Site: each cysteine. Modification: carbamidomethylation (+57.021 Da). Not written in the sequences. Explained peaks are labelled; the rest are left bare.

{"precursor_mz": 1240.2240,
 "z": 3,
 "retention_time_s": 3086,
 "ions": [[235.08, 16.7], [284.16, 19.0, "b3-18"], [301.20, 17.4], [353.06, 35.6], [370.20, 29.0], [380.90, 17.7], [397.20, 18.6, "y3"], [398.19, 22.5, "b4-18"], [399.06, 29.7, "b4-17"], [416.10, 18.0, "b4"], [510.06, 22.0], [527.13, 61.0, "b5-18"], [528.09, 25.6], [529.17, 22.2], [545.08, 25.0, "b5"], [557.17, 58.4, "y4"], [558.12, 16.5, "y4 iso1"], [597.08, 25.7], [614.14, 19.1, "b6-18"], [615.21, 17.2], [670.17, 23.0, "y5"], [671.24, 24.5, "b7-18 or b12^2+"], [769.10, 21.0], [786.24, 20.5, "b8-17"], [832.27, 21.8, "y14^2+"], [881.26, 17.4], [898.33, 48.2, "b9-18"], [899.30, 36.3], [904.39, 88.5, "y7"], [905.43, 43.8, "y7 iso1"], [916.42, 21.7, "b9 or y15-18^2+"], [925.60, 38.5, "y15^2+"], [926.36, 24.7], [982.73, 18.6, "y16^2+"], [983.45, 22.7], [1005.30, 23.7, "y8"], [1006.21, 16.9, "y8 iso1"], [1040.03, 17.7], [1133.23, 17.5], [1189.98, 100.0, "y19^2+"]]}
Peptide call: EGDNESGNLYYVNWLDWKDETGQTPHLCYSK
How sure: 0.90
Chemical formula: C164H232N42O56S
Calculated mass: 3717.6318 Da
Bond coverage: 11 of 30
Measured neutral mass: 3717.650 Da

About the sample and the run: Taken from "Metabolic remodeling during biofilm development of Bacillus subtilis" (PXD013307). The sample was sourced from Bacillus subtilis subsp. subtilis NCIB 3610 = ATCC 6051 = DSM 10. Conditions of this sample: strain: NCIB 3610; material: pellicle biofilm cells; time: 32 h. Proteins were proteolysed with trypsin. Precursor fragmentation: HCD. Fragment tolerance: 0.5 m/z.